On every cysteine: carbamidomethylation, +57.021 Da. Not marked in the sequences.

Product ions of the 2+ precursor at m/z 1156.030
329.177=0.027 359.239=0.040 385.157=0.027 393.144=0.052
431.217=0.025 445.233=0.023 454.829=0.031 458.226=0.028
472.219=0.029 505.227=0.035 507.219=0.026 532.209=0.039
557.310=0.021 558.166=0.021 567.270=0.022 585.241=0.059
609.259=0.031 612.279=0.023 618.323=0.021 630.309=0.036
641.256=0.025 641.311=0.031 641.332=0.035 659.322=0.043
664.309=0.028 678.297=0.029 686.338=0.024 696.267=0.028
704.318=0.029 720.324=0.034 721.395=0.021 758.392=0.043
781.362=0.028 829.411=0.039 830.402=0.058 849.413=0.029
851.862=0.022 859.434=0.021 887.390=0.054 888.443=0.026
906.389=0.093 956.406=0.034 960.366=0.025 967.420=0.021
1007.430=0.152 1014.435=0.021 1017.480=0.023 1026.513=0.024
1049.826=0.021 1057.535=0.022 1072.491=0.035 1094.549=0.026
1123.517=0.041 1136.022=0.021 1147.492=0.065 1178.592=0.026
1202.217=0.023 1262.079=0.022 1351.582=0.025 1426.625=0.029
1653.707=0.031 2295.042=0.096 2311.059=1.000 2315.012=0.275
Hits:
  ILAQMTGTEFM(+15.99)QDPDEEALR (90%)
Modifications: oxidation on M11
Formula: C97H155N25O36S2
Monoisotopic mass: 2310.0508 Da
Intensity explained: 40%
Backbone bonds with an ion: 6 of 19
Protein: LIM domain-binding protein 3 (LDB3, O75112)
Residues: 277-296
Organism: Homo sapiens
Neutral mass: 2310.045 Da
Annotation:
359.239 → y3
557.310 → b5
641.332 → b6-NH3
829.411 → y7
1007.430 → y17^2+
1072.491 → y9
1653.707 → y14
2311.059 → precursor

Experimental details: Sample origin: Homo sapiens. The protein sample was treated with trypsin for digestion. The measurements were made on timsTOF Pro. The peak lists were processed by MaxQuant, which moves fragments of known charge to their 1+ m/z.